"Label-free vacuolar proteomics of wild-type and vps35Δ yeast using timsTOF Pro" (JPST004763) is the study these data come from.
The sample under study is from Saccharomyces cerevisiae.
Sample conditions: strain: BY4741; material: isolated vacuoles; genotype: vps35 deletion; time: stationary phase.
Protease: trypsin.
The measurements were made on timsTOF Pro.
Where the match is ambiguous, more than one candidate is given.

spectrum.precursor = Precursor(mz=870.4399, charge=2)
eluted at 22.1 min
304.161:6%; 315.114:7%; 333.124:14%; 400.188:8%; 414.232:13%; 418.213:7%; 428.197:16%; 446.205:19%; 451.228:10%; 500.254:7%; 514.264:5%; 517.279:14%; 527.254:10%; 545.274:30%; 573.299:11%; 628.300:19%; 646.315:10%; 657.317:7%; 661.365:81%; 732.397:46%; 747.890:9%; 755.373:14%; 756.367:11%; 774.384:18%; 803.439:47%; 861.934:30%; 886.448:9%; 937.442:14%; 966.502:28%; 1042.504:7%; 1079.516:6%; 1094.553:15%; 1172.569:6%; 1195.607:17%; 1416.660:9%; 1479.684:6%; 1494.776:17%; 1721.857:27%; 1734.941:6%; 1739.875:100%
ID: MNSLVTQYAAPLFER (prob. 0.99)
PTMs: none | Formula: C78H122N20O23S | Calculated monoisotopic mass: 1738.8712 Da | Bond coverage: 10 of 14 | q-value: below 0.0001 | Protein match: Fatty acid elongase 2 (ELO2, P25358) | Residues: 1-15 | Measured neutral mass: 1738.865 Da
Fragment assignments: 304.161: y2; 315.114: b3-H2O; 333.124: b3; 414.232: internal NSLV; 418.213: a4; 428.197: b4-H2O; 446.205: b4; 451.228: y3; 517.279: a5; 545.274: b5; 646.315: b6; 661.365: y5; 732.397: y6; 756.367: b7-H2O; 774.384: b7; 803.439: y7; 861.934: precursor-NH3^2; 937.442: b8; 966.502: y8; 1079.516: b10; 1094.553: y9; 1195.607: y10; 1739.875: precursor